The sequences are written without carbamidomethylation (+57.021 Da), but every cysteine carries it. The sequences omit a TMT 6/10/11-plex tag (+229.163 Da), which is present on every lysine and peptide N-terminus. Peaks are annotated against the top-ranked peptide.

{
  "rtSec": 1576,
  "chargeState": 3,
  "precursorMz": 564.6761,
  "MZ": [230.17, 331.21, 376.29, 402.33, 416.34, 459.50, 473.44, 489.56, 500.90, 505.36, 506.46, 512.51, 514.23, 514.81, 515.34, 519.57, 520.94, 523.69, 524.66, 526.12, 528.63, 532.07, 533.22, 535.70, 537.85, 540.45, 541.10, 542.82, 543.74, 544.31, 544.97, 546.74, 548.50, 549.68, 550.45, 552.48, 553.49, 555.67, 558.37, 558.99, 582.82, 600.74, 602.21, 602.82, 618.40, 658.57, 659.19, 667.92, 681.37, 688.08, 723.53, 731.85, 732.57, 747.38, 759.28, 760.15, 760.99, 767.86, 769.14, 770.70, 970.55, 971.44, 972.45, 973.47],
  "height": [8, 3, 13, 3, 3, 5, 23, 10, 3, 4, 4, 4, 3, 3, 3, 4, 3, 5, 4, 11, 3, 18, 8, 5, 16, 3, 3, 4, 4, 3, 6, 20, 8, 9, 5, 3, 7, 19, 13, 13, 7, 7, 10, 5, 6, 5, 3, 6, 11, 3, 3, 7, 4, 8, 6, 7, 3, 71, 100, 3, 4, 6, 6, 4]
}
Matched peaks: y1 = 376.29 | y2 = 489.56 | y3 = 618.40 | y4 = 747.38 | y8++ = 681.37 | b1 = 331.21 | b2 = 402.33 | b5++ = 473.44 | b6++ = 537.85 | b7++ = 602.21 | precursor-H2O+++ = 558.99
Best match: TAKGEEEIK, confident, 99%
Precursor error: -0.5 ppm; Matched intensity: 20%; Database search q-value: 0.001; Protein match: PH-interacting protein (Phip, Q8VDD9); Residues: 741-749; Organism: Mus musculus

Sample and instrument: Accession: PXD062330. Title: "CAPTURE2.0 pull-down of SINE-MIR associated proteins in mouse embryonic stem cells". Source organism: Mus musculus. Experimental condition: strain: embryonic stem cells; material: cells; extract: CAPTURE2.0 biotin pull-down (biotinylated dCas9 with MIR-targeting sgRNAs). Digested with trypsin. Spectra were recorded on Orbitrap Eclipse using CID fragmentation. Fragment masses are of low resolution, good to about 0.5 m/z.